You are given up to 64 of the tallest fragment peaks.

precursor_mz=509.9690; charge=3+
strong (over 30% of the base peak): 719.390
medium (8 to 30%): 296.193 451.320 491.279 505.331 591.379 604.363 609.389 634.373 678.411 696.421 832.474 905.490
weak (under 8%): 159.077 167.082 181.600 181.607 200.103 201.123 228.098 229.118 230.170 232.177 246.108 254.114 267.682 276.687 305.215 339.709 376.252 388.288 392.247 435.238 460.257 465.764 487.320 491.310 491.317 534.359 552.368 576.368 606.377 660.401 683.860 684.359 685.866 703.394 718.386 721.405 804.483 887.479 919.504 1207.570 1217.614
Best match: [TMTpro]-ADLDISGTK[TMTpro]
Estimated confidence: 99%
Modified residues: a TMTpro tag on the N-terminus and a TMTpro tag on K9; Calculated monoisotopic mass: 1526.8801 Da; Mass error: +3.3 ppm; Explained intensity: 75%; Bond coverage: 8 of 8; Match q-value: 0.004; Protein match: AHNAK nucleoprotein (Ahnak, E9Q616); Protein positions: 775-783; Organism: Mus musculus
Peak identities:
ion	m/z
int(GT)	159.08
int(IS)	201.12
int(SGT-H2O)	228.10
int(DL)	229.12
int(SGT)	246.11
y2-H2O++	267.68
y2++	276.69
y3-H2O++	296.19
cleaved tag	305.22
y4-H2O++	339.71
b1	376.25
y1	451.32
b2	491.28
y2-H2O	534.36
y2	552.37
a3	576.37
y3-H2O	591.38
b3	604.36
y3	609.39
y4-H2O	678.41
y4	696.42
b4	719.39
a5	804.48
b5	832.47
b6	919.50

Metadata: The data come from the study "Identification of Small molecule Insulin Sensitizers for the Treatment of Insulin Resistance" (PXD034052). Sampled organism(s): Mus musculus. Sample details: multiplex: pooled TMTpro-16plex channels of mixed experimental conditions. Proteolysis was carried out with trypsin. Which instrument and fragmentation? Orbitrap Eclipse and HCD.